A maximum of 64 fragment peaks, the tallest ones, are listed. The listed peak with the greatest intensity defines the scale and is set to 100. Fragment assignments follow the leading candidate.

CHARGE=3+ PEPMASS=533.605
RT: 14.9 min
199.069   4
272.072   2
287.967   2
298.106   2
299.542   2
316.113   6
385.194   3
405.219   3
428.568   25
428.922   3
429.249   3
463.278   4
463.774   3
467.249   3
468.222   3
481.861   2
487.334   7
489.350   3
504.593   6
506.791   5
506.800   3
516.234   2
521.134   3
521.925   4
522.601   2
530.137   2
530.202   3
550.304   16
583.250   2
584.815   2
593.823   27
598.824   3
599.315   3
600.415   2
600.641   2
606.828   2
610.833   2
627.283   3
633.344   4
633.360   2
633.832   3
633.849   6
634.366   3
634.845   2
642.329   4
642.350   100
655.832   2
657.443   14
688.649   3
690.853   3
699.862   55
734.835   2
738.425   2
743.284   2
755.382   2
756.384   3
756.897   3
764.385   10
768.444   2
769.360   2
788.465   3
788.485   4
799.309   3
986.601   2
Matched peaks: 487.334 y4, 600.415 y5 +I, 657.443 y6 +G, 788.485 y7 +M, 463.278 y8²⁺ +H, 506.791 y9²⁺ +S, 550.304 y10²⁺ +S, 593.823 y11²⁺ +S, 642.350 y12²⁺ +P, 428.568 y12³⁺, 699.862 y13²⁺ +D, 764.385 y14²⁺ +E, 316.113 b3 +AED, 755.382 b14²⁺, 584.815 y11-H2O²⁺, 633.344 y12-H2O²⁺, 633.832 y12-NH3²⁺, 690.853 y13-H2O²⁺, 298.106 b3-H2O, 633.849 y12-H2O²⁺+i
First choice: AEDPSSSHMGIKIRA (prob. 99%)
Elemental formula: C66H111N21O23S; Calculated monoisotopic mass: 1597.7882 Da; Share of listed intensity explained: 71%; Backbone bonds with an ion: 12 of 14; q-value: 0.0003; Protein: Seminal vesicle secretory protein 5 (Svs5, P30933); Protein positions: 30-44; Species: Mus musculus; Order not fixed by the main ion series: K12-R14

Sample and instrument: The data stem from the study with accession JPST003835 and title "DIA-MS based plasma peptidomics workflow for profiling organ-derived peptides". Sample source (organism): Mus musculus. Recorded for this sample: material: muscle; extract: endogenous peptide extract. No digest: the peptides were measured without adding a protease. The instrument used was timsTOF HT.